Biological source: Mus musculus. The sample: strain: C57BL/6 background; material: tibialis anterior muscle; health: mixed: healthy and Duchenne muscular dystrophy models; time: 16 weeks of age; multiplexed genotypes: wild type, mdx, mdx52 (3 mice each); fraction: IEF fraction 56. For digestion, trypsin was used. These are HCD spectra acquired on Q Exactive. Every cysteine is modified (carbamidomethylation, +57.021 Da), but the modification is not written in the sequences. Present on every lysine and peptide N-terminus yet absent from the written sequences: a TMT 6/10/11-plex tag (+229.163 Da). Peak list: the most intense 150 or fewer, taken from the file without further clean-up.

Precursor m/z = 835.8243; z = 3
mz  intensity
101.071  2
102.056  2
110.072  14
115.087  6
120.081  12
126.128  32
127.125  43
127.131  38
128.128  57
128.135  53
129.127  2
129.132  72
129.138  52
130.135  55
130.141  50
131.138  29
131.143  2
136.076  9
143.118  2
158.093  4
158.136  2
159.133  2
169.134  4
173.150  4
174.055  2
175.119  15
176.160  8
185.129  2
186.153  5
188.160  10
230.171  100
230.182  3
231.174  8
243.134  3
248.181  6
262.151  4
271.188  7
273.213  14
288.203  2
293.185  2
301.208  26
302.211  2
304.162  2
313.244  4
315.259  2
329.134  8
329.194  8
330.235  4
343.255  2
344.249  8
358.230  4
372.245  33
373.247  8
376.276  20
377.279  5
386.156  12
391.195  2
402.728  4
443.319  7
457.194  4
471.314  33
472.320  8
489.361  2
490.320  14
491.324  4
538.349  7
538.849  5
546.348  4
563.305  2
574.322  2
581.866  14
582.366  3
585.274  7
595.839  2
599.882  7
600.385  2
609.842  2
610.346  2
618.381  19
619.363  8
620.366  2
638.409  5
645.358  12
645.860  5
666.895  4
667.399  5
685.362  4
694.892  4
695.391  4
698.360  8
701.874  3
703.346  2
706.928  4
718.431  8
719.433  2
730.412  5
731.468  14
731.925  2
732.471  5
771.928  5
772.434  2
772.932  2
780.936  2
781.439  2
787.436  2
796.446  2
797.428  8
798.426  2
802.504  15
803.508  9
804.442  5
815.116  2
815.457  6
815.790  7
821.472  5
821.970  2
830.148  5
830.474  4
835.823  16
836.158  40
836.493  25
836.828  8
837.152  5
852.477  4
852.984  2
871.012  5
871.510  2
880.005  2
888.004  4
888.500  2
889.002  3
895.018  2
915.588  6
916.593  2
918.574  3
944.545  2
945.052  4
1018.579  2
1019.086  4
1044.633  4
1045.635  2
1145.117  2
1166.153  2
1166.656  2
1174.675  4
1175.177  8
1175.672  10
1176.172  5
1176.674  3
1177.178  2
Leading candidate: AAVFLALEEQEKVENK, almost certain
Chemical formula: C105[13C]12H192N23[15N]3O33
Theoretical neutral mass: 2504.4459 Da
Intensity explained: 72%
Bond coverage: 14 of 15
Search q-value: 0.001
Neutral mass: 2504.451 Da
Residues whose order the peaks leave open: Q10-E11
Interpreted peaks: 101.071 (imm(Q)), 102.056 (imm(E)), 120.081 (imm(F)), 126.128 (tag reporter), 127.125 (tag reporter), 127.131 (tag reporter), 128.128 (tag reporter), 128.135 (tag reporter), 129.127 (tag reporter), 129.132 (tag reporter), 129.138 (tag reporter), 130.135 (tag reporter), 130.141 (tag reporter), 131.138 (tag reporter), 131.143 (tag reporter), 230.171 (whole tag), 231.174 (whole tag 13C), 273.213 (a1), 301.208 (b1), 302.211 (b1 13C), 344.249 (a2), 372.245 (b2), 373.247 (b2 13C), 376.276 (y1), 377.279 (y1 13C), 443.319 (a3), 471.314 (b3), 472.320 (b3 13C), 490.320 (y2), 491.324 (y2 13C), 538.349 (y5(2+)), 538.849 (y5(2+) 13C), 618.381 (b4), 619.363 (y3), 620.366 (y3 13C), 666.895 (y7(2+)), 667.399 (y7(2+) 13C), 718.431 (y4), 719.433 (y4 13C), 731.468 (b5), 732.471 (b5 13C), 787.436 (y9-NH3(2+)), 802.504 (b6), 803.508 (b6 13C), 830.148 (p-NH3(3+)), 835.823 (p(3+)), 836.158 (p(3+) 13C), 836.493 (p(3+) 13C2), 836.828 (p(3+) 13C3), 852.477 (y10(2+)), 852.984 (y10(2+) 13C), 888.004 (y11(2+)), 888.500 (y11(2+) 13C), 889.002 (y11(2+) 13C2), 915.588 (b7), 916.593 (b7 13C), 944.545 (y12(2+)), 945.052 (y12(2+) 13C), 1044.633 (b8), 1045.635 (b8 13C)